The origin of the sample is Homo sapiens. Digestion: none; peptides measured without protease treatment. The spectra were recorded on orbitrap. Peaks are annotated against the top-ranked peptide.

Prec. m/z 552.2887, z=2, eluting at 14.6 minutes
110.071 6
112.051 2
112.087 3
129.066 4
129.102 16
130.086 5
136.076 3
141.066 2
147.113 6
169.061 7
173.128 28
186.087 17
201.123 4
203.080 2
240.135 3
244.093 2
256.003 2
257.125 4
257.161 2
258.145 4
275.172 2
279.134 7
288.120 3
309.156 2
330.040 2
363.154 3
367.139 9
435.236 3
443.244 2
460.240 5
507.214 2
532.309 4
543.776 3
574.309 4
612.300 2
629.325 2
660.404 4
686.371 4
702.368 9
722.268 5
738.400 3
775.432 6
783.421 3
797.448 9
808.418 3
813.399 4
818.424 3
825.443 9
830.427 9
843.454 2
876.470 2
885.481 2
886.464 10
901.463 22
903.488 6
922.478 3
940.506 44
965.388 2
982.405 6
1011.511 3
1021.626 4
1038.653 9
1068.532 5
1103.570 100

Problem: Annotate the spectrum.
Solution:
- 279.134: y2
- 435.236: y3
- 186.087: b2
- 257.125: b3
- 825.443: b7
- 574.309: y4-NH3
- 702.368: y5-NH3
- 830.427: y6-NH3
- 901.463: y7-NH3
- 169.061: b2-NH3
- 808.418: b7-NH3
- 797.448: a7
- 543.776: prec-NH3 2+
- 1103.570: prec
- 112.087: imm(R-NH3)
- 136.076: imm(Y)

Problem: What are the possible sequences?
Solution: GQAQQRRPY
Estimated confidence: 0.99

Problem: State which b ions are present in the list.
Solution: b2, b3 and b7.

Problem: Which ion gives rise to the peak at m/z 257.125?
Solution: The peak at m/z 257.125 is assigned to b3, which represents the first 3 residues (GQA), charge 1+.

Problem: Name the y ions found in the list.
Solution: y2 and y3.

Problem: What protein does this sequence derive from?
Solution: Y-box-binding protein 1 (YBX1, P67809), residues 180 to 188.